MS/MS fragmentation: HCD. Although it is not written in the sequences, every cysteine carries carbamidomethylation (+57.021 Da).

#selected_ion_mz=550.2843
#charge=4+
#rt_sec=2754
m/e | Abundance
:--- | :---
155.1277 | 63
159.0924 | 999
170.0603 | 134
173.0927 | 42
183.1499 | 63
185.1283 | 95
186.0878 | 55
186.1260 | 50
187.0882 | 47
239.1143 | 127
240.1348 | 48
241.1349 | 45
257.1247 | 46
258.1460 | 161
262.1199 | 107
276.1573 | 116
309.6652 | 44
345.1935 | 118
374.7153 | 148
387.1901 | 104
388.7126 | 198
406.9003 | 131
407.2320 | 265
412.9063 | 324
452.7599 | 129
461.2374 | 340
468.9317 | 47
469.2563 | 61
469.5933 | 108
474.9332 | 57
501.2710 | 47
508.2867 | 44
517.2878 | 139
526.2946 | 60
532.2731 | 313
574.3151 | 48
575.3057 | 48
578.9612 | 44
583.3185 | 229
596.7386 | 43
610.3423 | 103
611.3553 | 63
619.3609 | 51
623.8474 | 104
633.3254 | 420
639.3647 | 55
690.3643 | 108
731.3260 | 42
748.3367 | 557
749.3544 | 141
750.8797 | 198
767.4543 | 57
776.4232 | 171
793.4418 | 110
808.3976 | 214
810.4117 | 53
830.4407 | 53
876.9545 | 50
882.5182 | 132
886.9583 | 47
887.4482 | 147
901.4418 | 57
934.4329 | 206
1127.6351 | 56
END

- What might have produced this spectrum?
  HTNRGPIKFNVWDTAGQEK
Confidence: very strong
Not ruled out: nothing close

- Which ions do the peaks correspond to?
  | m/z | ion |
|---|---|
| 159.0924 | imm. W |
| 173.0927 | int(TA) |
| 186.0878 | int(GQ) |
| 239.1143 | b2 |
| 257.1247 | int(AGQ) |
| 258.1460 | y2-H2O |
| 262.1199 | int(FN) |
| 276.1573 | y2 |
| 387.1901 | y3-NH3 |
| 388.7126 | b7²⁺ |
| 452.7599 | b8²⁺ |
| 461.2374 | y4 |
| 517.2878 | b9-H2O²⁺ |
| 526.2946 | b9²⁺ |
| 532.2731 | y5 |
| 574.3151 | b10-H2O²⁺ |
| 583.3185 | b10²⁺ |
| 623.8474 | b11-H2O²⁺ |
| 633.3254 | y6 |
| 731.3260 | y7-NH3 |
| 776.4232 | b7 |
| 934.4329 | y8 |

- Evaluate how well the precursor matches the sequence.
  The m/z should be 550.2830 in theory, so the error is +2.4 ppm.

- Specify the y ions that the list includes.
  y2, y4, y5, y6 and y8.

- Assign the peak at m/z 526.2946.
  m/z 526.2946 = b9²⁺; the first 9 residues (HTNRGPIKF), charge 2+.

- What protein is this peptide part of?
  GTP-binding nuclear protein Ran (RAN, P62826), residues 53 to 71.